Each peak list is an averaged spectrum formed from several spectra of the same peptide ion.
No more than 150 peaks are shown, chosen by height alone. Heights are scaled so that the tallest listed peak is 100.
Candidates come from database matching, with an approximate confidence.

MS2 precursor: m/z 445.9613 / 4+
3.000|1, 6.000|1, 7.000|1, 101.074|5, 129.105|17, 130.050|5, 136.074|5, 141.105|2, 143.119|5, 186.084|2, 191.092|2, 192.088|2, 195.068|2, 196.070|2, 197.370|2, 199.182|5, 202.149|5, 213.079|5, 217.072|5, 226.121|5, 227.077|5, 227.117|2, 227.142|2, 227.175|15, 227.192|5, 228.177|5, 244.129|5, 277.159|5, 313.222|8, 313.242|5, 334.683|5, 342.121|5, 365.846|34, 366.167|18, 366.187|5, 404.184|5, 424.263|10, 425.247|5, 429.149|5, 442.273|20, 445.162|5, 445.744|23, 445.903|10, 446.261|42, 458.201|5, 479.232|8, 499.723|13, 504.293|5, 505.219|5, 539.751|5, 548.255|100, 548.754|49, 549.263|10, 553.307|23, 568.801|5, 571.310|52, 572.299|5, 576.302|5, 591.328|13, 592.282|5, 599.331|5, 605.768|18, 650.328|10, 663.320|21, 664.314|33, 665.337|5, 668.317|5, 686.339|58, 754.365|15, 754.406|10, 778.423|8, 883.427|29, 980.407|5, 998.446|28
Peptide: KLAEEDPDEYSNKDK, almost certain, 99%
Modifications: none; Molecular formula: C75H117N19O31; Calculated monoisotopic mass: 1779.8163 Da; Backbone bonds with an ion: 9 of 14; Order not fixed by the main ion series: K1-A3, N12-K15
Fragment annotation:
- y4, 504.293
- y5, 591.328
- y6, 754.365
- y7, 883.427
- y8, 998.446
- y8 2+, 499.723
- y9 2+, 548.255
- y9 3+, 365.846
- y10 2+, 605.768
- y10 3+, 404.184
- b3, 313.222
- b4, 442.273
- b5, 571.310
- b6, 686.339
- y1-H2O, 129.105
- y2-H2O, 244.129
- y8-H2O, 980.407
- y9-NH3 2+, 539.751
- b4-H2O, 424.263
- b4-NH3, 425.247
- b5-H2O, 553.307
- b5-H2O 2+, 277.159
- b6-H2O, 668.317
- b9-H2O 2+, 505.219
- int. AEED, 445.162
- imm. Y, 136.074
- y9 3+ isotope, 366.187
- y9 2+ isotope, 548.754
- y9 2+ 2nd isotope, 549.263

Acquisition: Biological source: Zea mays. Fragmentation: CID.